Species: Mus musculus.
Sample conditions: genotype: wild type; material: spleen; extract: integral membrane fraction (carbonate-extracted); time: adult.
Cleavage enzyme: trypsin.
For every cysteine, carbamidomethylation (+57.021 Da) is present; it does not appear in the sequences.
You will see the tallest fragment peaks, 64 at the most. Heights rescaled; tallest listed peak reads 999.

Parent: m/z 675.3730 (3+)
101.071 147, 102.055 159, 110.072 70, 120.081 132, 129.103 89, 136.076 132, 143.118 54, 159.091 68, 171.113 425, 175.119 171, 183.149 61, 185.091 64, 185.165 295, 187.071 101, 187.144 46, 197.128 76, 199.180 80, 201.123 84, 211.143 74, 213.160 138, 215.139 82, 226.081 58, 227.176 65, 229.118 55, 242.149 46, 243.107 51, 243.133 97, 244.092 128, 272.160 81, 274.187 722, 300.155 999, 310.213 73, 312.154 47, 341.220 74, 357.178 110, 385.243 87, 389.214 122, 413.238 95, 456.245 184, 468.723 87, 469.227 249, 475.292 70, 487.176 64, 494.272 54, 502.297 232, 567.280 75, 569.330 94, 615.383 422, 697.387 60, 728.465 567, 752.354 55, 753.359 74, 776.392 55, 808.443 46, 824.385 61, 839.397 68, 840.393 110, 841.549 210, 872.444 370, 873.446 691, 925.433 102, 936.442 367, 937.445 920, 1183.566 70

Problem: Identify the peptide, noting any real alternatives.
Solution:
* VIQDIQDENQLLLIDVR (prob. 99%)

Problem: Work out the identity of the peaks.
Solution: 175.119 = y1, 274.187 = y2, 389.214 = y3, 502.297 = y4, 615.383 = y5, 728.465 = y6, 841.549 = y7, 213.160 = b2, 341.220 = b3, 456.245 = b4, 569.330 = b5, 697.387 = b6, 1183.566 = b10, 185.165 = a2, 357.178 = IQD internal, 487.176 = QDEN internal, 101.071 = Imm-Q, 102.055 = Imm-E
Another precursor seems to contribute: LGELPSWIM(ox)MR (2+), giving 171.113 = b2, 300.155 = b3, 413.238 = b4, 752.354 = y5, 936.442 = y7